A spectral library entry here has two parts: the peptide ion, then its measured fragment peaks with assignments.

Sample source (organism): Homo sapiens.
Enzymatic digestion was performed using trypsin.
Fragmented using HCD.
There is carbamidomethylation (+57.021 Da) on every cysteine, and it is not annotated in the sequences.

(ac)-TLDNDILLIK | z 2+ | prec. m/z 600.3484
110.07: 30
116.07: 35 <a1>
120.08: 81
128.11: 8
129.10: 47 <y1-H2O>
130.09: 31 <y1-NH3>
136.08: 35
147.11: 58 <y1>
159.09: 12
183.15: 26
185.13: 10
199.18: 11 <IL-CO internal>
211.14: 100
218.15: 13
227.18: 11 <IL internal>
229.15: 92 <a2>
239.14: 19 <b2-H2O>
257.15: 15 <b2>
260.20: 25 <y2>
276.16: 27
324.23: 26
340.19: 15
341.90: 8
372.18: 8 <b3>
373.28: 27 <y3>
389.24: 33
425.27: 14
453.27: 29
458.19: 21 <LDND internal>
486.36: 19 <y4>
529.69: 8
531.19: 13
571.27: 19
572.35: 12
587.73: 24
671.34: 11
684.36: 24
828.52: 31 <y7>
943.54: 90 <y8>
1056.64: 22
Probability: 99%

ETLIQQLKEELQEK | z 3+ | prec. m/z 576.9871
120.08: 17
129.10: 28 <y1-H2O>
130.09: 7 <y1-NH3>
133.09: 18
136.08: 10
140.07: 17
147.11: 9 <y1>
175.12: 6
177.11: 8
185.09: 8
199.18: 9
213.09: 10 <b2-H2O>
240.10: 6
258.15: 8 <y2-H2O>
276.16: 6 <y2>
277.22: 7
280.16: 9
387.19: 7 <y3-NH3>
411.26: 8
517.30: 9 <y4>
563.81: 6 <y9-H2O(2+)>
564.31: 11 <y9-NH3(2+)>
564.80: 9
573.32: 7
619.33: 7
627.84: 43 <y10-H2O(2+)>
628.34: 100 <y5-H2O>
636.85: 22 <y10(2+)>
637.34: 34
646.34: 7 <y5>
676.86: 6
693.38: 48 <y11(2+)>
749.92: 10 <y12(2+)>
750.43: 20
775.38: 10 <y6>
790.28: 6
903.48: 16 <y7>
960.40: 6
1016.56: 10 <y8>
1752.90: 7
Probability: 99%